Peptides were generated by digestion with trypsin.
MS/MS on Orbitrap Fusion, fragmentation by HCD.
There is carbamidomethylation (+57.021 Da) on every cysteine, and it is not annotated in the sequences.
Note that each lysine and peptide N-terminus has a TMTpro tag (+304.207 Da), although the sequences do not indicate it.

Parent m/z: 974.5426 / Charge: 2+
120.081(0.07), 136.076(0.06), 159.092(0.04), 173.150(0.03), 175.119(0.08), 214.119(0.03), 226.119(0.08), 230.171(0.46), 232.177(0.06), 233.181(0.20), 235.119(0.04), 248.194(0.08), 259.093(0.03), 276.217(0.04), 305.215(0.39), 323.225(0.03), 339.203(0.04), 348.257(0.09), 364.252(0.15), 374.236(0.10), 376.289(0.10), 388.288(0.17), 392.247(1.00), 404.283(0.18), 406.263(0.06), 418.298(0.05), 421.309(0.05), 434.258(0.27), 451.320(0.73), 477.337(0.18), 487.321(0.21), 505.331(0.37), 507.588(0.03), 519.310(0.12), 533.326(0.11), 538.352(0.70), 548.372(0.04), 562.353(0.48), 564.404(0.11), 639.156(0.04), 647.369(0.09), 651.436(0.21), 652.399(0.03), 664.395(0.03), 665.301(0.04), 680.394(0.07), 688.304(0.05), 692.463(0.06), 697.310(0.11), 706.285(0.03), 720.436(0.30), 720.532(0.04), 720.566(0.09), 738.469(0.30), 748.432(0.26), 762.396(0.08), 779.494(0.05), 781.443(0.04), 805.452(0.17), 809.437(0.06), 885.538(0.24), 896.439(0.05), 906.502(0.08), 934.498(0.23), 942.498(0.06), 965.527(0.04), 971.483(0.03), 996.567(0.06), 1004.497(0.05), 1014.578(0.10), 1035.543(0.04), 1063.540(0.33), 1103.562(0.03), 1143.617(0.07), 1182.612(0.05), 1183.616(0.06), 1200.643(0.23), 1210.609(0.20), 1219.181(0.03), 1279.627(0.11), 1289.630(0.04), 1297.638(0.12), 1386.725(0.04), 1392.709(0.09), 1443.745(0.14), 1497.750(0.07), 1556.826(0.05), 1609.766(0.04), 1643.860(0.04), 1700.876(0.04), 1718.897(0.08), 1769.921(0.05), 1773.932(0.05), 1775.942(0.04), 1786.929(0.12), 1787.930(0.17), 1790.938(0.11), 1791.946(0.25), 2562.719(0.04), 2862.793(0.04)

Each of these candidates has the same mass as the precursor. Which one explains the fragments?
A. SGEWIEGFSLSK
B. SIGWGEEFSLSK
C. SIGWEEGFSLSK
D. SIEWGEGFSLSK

The answer is B, SIGWGEEFSLSK.

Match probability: 99%
Marked peaks:
mz,ion
120.081,F immonium
159.092,W immonium
259.093,int EE
305.215,intact tag
364.252,a1
392.247,b1
451.320,y1
477.337,a2
487.321,b2-H2O
505.331,b2
538.352,y2
562.353,b3
651.436,y3
720.436,a4
738.469,y4
748.432,b4
805.452,b5
885.538,y5
906.502,a6
934.498,b6
965.527,parent-H2O++
996.567,y6-H2O
1014.578,y6
1035.543,a7
1063.540,b7
1143.617,y7
1182.612,a8
1183.616,y8-NH3
1200.643,y8
1210.609,b8
1279.627,b9-H2O
1297.638,b9
1386.725,y9
1392.709,b10-H2O
1443.745,y10
1497.750,b11
1556.826,y11